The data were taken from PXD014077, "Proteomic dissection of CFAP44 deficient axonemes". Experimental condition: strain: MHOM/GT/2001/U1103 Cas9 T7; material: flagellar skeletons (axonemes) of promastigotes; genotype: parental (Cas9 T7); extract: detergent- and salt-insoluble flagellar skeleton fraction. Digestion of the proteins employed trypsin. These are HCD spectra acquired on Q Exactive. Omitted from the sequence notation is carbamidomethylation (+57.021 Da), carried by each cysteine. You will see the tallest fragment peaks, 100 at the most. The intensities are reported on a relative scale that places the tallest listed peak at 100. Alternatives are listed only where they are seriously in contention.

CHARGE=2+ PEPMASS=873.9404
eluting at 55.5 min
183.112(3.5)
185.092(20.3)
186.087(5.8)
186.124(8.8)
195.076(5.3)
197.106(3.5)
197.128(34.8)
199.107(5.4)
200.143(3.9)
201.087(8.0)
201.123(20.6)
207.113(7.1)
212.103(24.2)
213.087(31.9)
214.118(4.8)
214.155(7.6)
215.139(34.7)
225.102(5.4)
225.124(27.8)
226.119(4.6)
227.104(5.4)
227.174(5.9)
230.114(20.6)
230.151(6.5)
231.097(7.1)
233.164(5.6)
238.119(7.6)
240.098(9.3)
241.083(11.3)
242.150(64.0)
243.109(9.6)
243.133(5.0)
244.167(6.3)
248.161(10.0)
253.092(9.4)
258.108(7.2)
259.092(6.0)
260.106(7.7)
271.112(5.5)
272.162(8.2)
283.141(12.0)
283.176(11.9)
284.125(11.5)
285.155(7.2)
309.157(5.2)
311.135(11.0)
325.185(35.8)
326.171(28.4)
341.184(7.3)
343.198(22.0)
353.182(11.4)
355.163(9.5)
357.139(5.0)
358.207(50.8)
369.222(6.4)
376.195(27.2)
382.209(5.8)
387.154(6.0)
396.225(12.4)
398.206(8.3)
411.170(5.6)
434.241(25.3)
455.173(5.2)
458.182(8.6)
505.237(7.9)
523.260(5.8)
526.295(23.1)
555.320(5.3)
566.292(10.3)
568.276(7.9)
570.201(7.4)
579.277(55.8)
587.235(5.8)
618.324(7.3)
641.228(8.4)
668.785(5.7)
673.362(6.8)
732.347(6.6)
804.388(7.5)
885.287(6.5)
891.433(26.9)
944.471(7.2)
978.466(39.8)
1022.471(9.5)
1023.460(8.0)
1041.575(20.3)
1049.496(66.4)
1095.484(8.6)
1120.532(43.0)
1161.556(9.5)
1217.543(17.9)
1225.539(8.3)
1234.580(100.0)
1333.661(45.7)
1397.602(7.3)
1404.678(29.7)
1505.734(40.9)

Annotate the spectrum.
y11 = 1234.580, y9 = 1049.496, b2 = 242.150, y12 = 1333.661, y10 = 1120.532, y14 = 1505.734, y8 = 978.466, b3-H2O = 325.185, internal LE-CO = 215.139, y13 = 1404.678, b3-NH3 = 326.171, b2-NH3 = 225.124, y3 = 376.195, y7 = 891.433, internal QT-H2O = 212.103, b3 = 343.198, internal QT = 230.114, y11-NH3 = 1217.543, b4-H2O = 396.225, internal VN-CO = 186.124, internal TAV = 272.162, y4 = 505.237, a2 = 214.155, y5 = 618.324, internal AVN = 285.155, internal NA = 186.087, internal LE = 243.133, internal VN = 214.118

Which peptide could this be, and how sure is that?
IQTAVNAASSWLESNR - 99%